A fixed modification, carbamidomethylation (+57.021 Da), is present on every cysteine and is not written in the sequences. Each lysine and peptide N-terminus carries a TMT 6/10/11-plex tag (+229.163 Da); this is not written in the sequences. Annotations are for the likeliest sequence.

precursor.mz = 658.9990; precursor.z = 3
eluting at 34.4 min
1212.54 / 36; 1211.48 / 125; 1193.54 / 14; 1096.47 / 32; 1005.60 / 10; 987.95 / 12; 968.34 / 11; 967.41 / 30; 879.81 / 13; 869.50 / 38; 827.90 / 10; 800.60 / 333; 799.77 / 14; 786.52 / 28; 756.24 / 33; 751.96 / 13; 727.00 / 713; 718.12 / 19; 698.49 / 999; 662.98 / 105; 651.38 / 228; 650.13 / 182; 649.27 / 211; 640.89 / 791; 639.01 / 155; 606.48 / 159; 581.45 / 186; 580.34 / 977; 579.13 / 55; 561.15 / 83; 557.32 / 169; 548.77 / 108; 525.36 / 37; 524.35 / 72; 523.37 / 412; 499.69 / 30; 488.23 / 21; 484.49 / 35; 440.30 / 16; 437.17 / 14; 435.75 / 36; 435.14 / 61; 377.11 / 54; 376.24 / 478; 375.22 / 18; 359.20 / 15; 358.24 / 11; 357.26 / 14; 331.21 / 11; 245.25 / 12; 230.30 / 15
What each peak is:
m/z 376.24: y1 +K
m/z 523.37: y2 +F
m/z 580.34: y3 +G
m/z 651.38: y4 +A
m/z 561.15: y8²⁺
m/z 488.23: b2 +EE
m/z 967.41: b6
m/z 484.49: b6²⁺
m/z 1096.47: b7 +E
m/z 548.77: b7²⁺
m/z 1211.48: b8 +D
m/z 606.48: b8²⁺
m/z 662.98: b9²⁺ +L
m/z 698.49: b10²⁺ +A
m/z 727.00: b11²⁺ +G
m/z 800.60: b12²⁺ +F
m/z 756.24: b5-H3PO4
m/z 869.50: b6-H3PO4
m/z 435.14: b6-H3PO4²⁺
m/z 499.69: b7-H3PO4²⁺
m/z 557.32: b8-H3PO4²⁺
m/z 649.27: b10-H3PO4²⁺
m/z 377.11: y1 isotope
m/z 524.35: y2 isotope
m/z 581.45: y3 isotope
m/z 968.34: b6 isotope
m/z 1212.54: b8 isotope
Candidate: EEAQS(+79.97)LEDLAGFK
Chance of being right: 0.99
Molecular formula: C78[13C]8H138N17[15N]2O31P; Theoretical neutral mass: 1973.9753 Da; Precursor error: -0.1 ppm; Explained intensity: 79%; Bond coverage: 9 of 12; Protein match: Proliferation marker protein Ki-67 (MKI67, P46013); Protein's organism: Homo sapiens; Residues whose order the peaks leave open: E1-E2, A3-S5

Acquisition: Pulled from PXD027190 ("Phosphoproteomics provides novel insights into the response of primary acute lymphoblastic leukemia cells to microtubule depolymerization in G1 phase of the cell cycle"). Sample species: Homo sapiens. Conditions of this sample: strain: ALL-5 primary acute lymphoblastic leukemia cells; material: cells (G1 phase, elutriated); health: acute lymphoblastic leukemia; medium: Iscove's Modified Dulbecco's Medium with supplements; extract: phosphopeptide enriched (TiO2 and Fe-NTA). Digestion was done with trypsin. The experiment used Orbitrap Fusion Lumos as its mass spectrometer. The fragment scans are low resolution (about ±0.5 m/z).